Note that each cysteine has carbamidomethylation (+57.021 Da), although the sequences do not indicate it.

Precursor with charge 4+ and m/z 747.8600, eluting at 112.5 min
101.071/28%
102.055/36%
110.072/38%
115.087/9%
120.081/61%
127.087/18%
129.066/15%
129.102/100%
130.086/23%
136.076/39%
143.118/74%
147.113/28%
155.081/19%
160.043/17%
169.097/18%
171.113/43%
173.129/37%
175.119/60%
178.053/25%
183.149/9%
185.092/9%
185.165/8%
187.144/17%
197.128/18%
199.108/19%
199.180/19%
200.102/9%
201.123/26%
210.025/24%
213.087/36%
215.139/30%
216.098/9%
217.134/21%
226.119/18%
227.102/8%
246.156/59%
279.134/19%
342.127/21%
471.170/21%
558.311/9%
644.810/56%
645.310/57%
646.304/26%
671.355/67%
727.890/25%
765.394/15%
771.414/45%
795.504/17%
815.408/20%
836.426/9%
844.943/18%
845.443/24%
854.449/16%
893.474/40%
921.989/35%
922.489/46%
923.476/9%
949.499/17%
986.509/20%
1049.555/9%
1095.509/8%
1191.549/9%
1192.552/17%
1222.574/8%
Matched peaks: 175.119: y1 | 246.156: y2 | 558.311: y9^2 | 671.355: y11^2 | 727.890: y12^2 | 771.414: y13^2 | 844.943: y14^2 | 893.474: y15^2 | 921.989: y16^2 | 986.509: y17^2 | 171.113: b2 | 836.426: y14-NH3^2 | 143.118: a2 | 342.127: internal-PDE | 471.170: internal-PDEE | 102.055: imm. E | 120.081: imm. F | 845.443: y14^2 M+1 | 922.489: y16^2 M+1
Hits:
- AVESCPDEEEGPFSLPEEERKVVEAR - highly likely
Modifications: only the fixed ones
Chemical formula: C126H198N34O48S
Theoretical neutral mass: 2987.3818 Da
Share of listed intensity explained: 42%
Cleavages seen: 11 of 25
Protein's organism: Homo sapiens
Neutral mass: 2987.411 Da
Order not shown by the fragments: A1-V2, E3-E9, P16-E17, E18-E24

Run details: Sample from Homo sapiens. Sample conditions: material: peripheral blood mononuclear cells; treatment: inflammatory stimulation; extract: cytoplasmic protein fraction; method: Q Exactive, shotgun LC-MS/MS. Digest: trypsin. Acquired with HCD fragmentation.